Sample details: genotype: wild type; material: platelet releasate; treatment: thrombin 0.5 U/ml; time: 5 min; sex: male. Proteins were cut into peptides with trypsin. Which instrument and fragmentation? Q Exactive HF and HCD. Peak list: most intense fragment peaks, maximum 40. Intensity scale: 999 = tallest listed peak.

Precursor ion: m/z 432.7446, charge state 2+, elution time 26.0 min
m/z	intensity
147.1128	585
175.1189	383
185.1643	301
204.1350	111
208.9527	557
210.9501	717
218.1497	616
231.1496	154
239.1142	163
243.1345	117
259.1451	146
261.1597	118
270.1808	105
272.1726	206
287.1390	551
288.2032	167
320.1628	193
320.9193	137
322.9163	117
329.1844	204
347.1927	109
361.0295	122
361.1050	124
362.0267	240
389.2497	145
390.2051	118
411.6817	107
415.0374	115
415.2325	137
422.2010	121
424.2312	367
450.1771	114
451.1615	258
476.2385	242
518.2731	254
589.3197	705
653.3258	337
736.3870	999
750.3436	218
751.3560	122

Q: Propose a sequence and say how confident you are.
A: KFLEEAK
Match confidence: 0.99

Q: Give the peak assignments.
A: y1 147.1128 | y2 218.1497 | b2-NH3 259.1451 | y3-H2O 329.1844 | y3 347.1927 | int FLE 390.2051 | prec-NH3^2 424.2312 | y4 476.2385 | y5 589.3197 | y6 736.3870

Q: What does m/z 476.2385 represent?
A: Peak m/z 476.2385 -> y4: the last 4 residues (EEAK), charge 1+.

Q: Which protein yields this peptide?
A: Alpha-1-antitrypsin 1-1 (Serpina1a, P07758), residues 147 to 153; the same sequence is also encoded elsewhere (other genes: 5).

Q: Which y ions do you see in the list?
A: y1, y2, y3, y4, y5 and y6.